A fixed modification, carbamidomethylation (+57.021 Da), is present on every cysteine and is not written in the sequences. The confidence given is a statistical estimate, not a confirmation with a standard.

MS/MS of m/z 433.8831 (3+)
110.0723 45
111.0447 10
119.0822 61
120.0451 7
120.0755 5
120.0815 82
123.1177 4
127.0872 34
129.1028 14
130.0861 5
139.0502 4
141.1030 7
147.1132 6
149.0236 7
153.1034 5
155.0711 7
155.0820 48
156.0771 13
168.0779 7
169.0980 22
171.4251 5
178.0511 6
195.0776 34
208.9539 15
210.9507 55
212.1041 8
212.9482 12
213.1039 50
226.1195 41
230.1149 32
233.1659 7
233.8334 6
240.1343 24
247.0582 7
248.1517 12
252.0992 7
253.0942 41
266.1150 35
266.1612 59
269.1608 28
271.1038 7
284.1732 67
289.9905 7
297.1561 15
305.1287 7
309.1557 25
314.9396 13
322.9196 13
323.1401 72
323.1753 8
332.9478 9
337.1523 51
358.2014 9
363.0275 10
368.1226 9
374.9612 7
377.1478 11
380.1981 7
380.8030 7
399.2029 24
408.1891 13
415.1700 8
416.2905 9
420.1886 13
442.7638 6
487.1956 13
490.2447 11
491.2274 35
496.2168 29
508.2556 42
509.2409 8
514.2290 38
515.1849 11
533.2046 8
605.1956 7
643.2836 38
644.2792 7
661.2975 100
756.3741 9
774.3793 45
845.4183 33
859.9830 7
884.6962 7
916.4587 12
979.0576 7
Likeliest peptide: TQGPAALFDDHK
ID confidence: 99%
Theoretical neutral mass: 1298.6255 Da; Backbone bonds with an ion: 9 of 11; Protein match: Protein-arginine deiminase type-3 (PADI3, Q9ULW8); Taxon: Homo sapiens
Identified fragments: y(1) 147.11, y(2) 284.17, y(3) 399.20, y(4) 514.23, y(5) 661.30, y(6) 774.38, y(7) 845.42, y(8) 916.46, b(2) 230.11, y(1)-18 129.10, y(1)-17 130.09, y(2)-18 266.16, y(4)-18 496.22, y(5)-18 643.28, y(6)-18 756.37, b(2)-18 212.10, b(6)-18 508.26, b(6)-17 509.24, GPA internal 226.12, PAA internal 240.13, GPAA internal 297.16, DDH internal 368.12, Imm-H 110.07, Imm-F 120.08

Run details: Taxon: Homo sapiens. Digestion of the proteins employed trypsin. The spectra were recorded with HCD fragmentation.